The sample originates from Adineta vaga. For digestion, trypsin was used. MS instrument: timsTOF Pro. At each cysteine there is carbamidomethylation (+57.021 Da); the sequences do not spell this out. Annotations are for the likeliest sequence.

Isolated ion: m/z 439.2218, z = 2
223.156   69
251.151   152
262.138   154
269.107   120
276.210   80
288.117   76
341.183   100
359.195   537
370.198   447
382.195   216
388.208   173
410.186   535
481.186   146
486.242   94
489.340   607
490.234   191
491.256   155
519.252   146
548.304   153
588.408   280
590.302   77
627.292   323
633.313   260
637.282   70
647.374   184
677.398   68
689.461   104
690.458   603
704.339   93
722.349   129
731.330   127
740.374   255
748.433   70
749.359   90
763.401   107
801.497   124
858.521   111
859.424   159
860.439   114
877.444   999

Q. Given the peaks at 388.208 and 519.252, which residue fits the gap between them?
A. Difference 131.044, in line with methionine (M) (residue mass 131.040).

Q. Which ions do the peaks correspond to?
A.
359.195 y(3)
370.198 b(3)-H2O
627.292 y(5)
740.374 y(6)
490.234 y(4)
388.208 b(3)
491.256 a(4)
262.138 y(2)
251.151 b(2)
481.186 int. HMPD
519.252 b(4)
731.330 b(6)
341.183 y(3)-H2O
223.156 a(2)

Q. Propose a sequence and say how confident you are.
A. HLHMPDK, probability 99%